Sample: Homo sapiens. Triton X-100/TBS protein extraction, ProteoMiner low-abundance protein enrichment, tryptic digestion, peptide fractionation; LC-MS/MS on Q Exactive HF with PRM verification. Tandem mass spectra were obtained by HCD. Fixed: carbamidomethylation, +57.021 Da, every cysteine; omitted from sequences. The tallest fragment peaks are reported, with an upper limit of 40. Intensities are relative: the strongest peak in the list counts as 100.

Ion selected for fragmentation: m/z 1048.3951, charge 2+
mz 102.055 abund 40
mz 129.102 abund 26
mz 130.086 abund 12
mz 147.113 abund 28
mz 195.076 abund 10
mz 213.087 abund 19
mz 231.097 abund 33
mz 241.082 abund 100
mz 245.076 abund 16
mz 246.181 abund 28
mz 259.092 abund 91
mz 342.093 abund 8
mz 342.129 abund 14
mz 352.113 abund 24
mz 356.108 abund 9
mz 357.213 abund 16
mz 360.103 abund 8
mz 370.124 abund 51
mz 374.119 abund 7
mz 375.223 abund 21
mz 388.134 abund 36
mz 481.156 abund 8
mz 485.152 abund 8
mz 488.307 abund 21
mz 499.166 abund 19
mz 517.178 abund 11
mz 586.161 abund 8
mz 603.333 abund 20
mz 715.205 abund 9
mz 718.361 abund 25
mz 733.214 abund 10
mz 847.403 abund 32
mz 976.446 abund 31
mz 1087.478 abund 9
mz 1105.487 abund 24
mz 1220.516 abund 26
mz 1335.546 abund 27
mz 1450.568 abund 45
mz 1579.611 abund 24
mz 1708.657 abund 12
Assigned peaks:
102.06: a1
129.10: y1-H2O
130.09: y1-NH3
147.11: y1
231.10: a2
241.08: b2-H2O
245.08: internal-ED
246.18: y2
259.09: b2
342.09: internal-EDD-H2O
356.11: internal-EED-H2O
357.21: y3-H2O
360.10: internal-EDD
370.12: b3-H2O
374.12: internal-EED
375.22: y3
388.13: b3
488.31: y4
499.17: b4-H2O
517.18: b4
603.33: y5
718.36: y6
847.40: y7
976.45: y8
1087.48: y9-H2O
1105.49: y9
1220.52: y10
1335.55: y11
1450.57: y12
1579.61: y13
1708.66: y14
Top candidate: EEEEEDDDEEEDDLEVK
Chance of being right: 99%
Modified residues: none; Formula: C82H122N18O46; Mass error: -0.2 ppm; Protein: Protein disulfide-isomerase A4 (PDIA4, P13667); Location: 43-59; Protein's organism: Homo sapiens; Measured neutral mass: 2094.776 Da; Order taken from the database: none